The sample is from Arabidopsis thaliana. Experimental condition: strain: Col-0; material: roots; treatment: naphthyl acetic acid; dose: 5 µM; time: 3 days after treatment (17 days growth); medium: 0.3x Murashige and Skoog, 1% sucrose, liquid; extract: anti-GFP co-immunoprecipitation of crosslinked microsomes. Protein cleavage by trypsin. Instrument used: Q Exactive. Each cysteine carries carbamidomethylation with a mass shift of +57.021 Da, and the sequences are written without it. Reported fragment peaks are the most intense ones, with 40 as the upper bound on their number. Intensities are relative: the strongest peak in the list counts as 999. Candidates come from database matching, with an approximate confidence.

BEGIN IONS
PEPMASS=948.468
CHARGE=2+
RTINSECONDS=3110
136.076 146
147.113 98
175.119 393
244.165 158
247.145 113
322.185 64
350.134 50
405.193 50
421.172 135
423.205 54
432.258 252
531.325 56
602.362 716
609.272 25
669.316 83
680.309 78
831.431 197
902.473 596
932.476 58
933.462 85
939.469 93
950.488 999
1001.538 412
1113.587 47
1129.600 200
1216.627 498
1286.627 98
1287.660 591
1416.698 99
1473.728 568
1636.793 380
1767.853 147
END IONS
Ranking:
1. KMYGEASQVANDAVGSIR 99%
Elemental formula: C79H130N24O28S; Monoisotopic mass: 1894.9207 Da; Cleavages seen: 14 of 17; Neutral mass: 1894.921 Da; Order taken from the database: N11-D12, G15-I17
Annotation: {"175.119": "y1", "432.258": "y4", "531.325": "y5", "602.362": "y6", "831.431": "y8", "902.473": "y9", "1001.538": "y10", "1129.600": "y11", "1216.627": "y12", "1287.660": "y13", "1416.698": "y14", "1473.728": "y15", "1636.793": "y16", "1767.853": "y17", "423.205": "b3", "609.272": "b5", "680.309": "b6", "405.193": "b3-H2O", "939.469": "precursor-H2O++", "350.134": "int. YGE", "421.172": "int. YGEA", "136.076": "imm(Y)"}